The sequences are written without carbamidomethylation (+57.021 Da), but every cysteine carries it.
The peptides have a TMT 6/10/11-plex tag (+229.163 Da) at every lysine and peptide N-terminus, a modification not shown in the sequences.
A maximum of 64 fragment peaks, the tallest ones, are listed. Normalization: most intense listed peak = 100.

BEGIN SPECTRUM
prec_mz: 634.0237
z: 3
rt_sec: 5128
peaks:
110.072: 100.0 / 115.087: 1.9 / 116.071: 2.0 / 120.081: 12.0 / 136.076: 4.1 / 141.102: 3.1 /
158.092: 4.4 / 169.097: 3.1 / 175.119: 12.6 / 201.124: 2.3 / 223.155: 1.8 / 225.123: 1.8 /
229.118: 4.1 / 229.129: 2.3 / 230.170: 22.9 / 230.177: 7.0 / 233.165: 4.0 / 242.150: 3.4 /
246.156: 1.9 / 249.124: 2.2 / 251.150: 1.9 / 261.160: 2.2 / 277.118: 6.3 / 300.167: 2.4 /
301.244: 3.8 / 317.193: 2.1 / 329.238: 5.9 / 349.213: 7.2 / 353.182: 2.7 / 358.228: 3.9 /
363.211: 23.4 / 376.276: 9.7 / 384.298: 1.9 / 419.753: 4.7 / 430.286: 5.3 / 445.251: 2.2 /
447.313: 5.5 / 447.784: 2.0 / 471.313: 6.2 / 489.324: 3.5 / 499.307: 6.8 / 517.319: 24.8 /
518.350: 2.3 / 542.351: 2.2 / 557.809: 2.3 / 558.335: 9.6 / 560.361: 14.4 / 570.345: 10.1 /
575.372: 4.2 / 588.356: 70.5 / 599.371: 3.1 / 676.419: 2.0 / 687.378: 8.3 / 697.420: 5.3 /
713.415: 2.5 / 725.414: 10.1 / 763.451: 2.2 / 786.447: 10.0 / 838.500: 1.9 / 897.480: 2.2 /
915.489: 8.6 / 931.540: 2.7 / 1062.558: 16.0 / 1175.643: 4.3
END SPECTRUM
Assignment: VTSAHLFEVELQAAR
Chance of being right: 99%
Mass error: +4.0 ppm; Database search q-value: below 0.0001; Protein: Serine/threonine-protein kinase 11-interacting protein (STK11IP, Q8N1F8); Residues: 561-575; Organism: Homo sapiens
Matched peaks: immonium H (110.072), immonium F (120.081), y1-NH3 (158.092), y1 (175.119), int. EV-CO (201.124), int. HL-CO (223.155), int. EV (229.118), y2-NH3 (229.129), tag ion (230.170), int. LF-CO (233.165), int. LQ (242.150), y2 (246.156), int. FE-CO (249.124), int. HL (251.150), int. LF (261.160), int. FE (277.118), y3-NH3 (300.167), a1 (301.244), y3 (317.193), b1 (329.238), b5++ (363.211), b6++ (419.753), b2 (430.286), y4 (445.251), a3 (489.324), b3-H2O (499.307), b3 (517.319), b8++ (557.809), y5 (558.335), a4 (560.361), b4-H2O (570.345), b4 (588.356), y6 (687.378), a5 (697.420), b5 (725.414), y7 (786.447), b6 (838.500), y8-H2O (897.480), y8 (915.489), y9 (1062.558), y10 (1175.643)

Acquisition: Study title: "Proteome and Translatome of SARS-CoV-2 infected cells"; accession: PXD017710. The origin of the sample is Homo sapiens. Conditions of this sample: run type: fraction series; material: cells; fraction: 7. Digested with trypsin. Fragmentation: HCD; instrument: Q Exactive HF.